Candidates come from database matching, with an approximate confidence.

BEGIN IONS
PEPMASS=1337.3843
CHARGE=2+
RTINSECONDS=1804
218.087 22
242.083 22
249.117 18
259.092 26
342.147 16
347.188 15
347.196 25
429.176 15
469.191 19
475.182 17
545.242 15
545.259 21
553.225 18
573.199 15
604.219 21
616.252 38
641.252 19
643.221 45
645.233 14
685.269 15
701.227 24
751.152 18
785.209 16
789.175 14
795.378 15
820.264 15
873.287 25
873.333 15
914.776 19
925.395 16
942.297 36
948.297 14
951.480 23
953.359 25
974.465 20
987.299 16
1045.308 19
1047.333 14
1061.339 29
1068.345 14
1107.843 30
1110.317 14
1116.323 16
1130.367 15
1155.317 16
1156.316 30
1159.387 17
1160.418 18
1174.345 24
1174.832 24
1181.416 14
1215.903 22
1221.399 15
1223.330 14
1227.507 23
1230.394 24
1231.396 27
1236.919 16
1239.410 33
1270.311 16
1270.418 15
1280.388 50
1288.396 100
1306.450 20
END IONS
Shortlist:
  EVEEFS(+79.97)EDDDEDDS(+79.97)DDS(+79.97)EAEK, probability 0.55
Observed mass: 2672.754 Da
Marked peaks: y3 (347.20) | b4-H2O (469.19) | y5-H3PO4 (545.26) | b5-H2O (616.25) | y5 (643.22) | y7 (873.29) | y8-H3PO4 (942.30) | y17-H3PO4++ (1045.31) | y9 (1155.32) | y19-H3PO4++ (1174.35) | y19++ (1223.33) | precursor-H3PO4++ (1288.40) | b11-H3PO4 (1306.45)

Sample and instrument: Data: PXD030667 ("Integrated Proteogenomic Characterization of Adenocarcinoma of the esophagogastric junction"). Material from Homo sapiens was analysed. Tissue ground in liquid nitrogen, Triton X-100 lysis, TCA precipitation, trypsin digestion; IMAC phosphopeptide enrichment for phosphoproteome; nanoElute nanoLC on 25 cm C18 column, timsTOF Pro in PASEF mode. Enzymatic digestion was performed using trypsin.